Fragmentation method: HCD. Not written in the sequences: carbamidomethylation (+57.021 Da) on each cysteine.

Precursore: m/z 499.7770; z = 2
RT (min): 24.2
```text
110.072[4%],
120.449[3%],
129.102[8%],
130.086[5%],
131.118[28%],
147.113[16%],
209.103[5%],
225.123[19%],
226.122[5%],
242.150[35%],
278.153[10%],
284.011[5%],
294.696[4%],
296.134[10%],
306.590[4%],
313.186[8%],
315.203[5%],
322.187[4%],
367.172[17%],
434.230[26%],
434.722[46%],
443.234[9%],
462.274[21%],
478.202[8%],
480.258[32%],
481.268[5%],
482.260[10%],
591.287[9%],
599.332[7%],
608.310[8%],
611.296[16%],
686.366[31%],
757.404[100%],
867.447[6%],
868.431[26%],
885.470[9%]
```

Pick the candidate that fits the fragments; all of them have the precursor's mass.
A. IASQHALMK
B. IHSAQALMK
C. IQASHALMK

C, i.e. IQASHALMK.

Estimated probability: 0.99
Assignments:
| m/z | ion |
|---|---|
| 110.07 | H immonium |
| 129.10 | y1-H2O |
| 130.09 | y1-NH3 |
| 147.11 | y1 |
| 209.10 | internal HA |
| 225.12 | b2-NH3 |
| 242.15 | b2 |
| 278.15 | y2 |
| 296.13 | internal ASH |
| 313.19 | b3 |
| 322.19 | internal HAL |
| 367.17 | internal ASHA |
| 434.23 | y8-H2O^2 |
| 434.72 | y8-NH3^2 |
| 443.23 | y8^2 |
| 462.27 | y4 |
| 591.29 | b6-NH3 |
| 599.33 | y5 |
| 608.31 | b6 |
| 686.37 | y6 |
| 757.40 | y7 |
| 867.45 | y8-H2O |
| 868.43 | y8-NH3 |
| 885.47 | y8 |